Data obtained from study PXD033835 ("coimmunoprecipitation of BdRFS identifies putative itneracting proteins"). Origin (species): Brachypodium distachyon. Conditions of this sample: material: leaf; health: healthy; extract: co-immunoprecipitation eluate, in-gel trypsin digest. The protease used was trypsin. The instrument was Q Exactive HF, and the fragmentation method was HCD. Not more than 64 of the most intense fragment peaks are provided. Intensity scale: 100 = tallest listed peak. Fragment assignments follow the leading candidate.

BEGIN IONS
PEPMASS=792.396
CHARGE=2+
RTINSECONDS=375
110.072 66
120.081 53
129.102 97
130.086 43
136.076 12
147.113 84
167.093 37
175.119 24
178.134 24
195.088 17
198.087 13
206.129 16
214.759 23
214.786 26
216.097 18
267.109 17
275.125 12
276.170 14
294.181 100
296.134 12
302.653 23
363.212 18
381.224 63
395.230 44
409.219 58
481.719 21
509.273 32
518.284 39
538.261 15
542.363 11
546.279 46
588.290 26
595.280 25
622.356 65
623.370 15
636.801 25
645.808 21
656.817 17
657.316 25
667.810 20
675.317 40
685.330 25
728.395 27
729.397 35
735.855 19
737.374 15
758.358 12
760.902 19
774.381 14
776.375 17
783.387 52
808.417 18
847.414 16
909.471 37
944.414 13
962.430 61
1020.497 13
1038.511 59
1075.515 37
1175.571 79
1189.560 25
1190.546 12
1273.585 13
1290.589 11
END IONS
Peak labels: y1+ +K 147.11, y2+ +F 294.18, y3+ +T 395.23, y4+ +N 509.27, y5+ +I 622.36, y6+ +D 737.37, y7+ +A 808.42, y8+ +T 909.47, y9+ +E 1038.51, y10+ +H 1175.57, y10++ 588.29, y11++ +H 656.82, y12++ +G 685.33, y13++ +T 735.86, b4+ 409.22, b5+ +H 546.28, b6+ +E 675.32, b7+ +T 776.38, b8+ +A 847.41, b9+ +D 962.43, b9++ 481.72, b10+ +I 1075.52, b10++ 538.26, b11+ +N 1189.56, b11++ 595.28, b12++ +T 645.81, y1-H2O+ 129.10, y1-NH3+ 130.09, y2-H2O+ 276.17, y9-H2O+ 1020.50, b6-H2O+ 657.32, b7-H2O+ 758.36, b9-H2O+ 944.41, b12-NH3+ 1273.59, b12-H2O++ 636.80, a4+ 381.22, a5+ 518.28, p-H2O++ 783.39, int(GH-CO) 167.09, int(GH) 195.09, int(NT-H2O) 198.09, int(NT) 216.10, int(HE) 267.11, int(HH) 275.13, int(TGH) 296.13, imm H 110.07, imm F 120.08
Rank 1: LTGHHETADINTFK (prob. 0.99)
Calculated monoisotopic mass: 1582.7740 Da
Explained intensity: 83%
From protein: Glutamine synthetase (LOC100824429, I1H7X9)
Position in protein: 292-305
Taxon: Brachypodium distachyon
Order taken from the database: none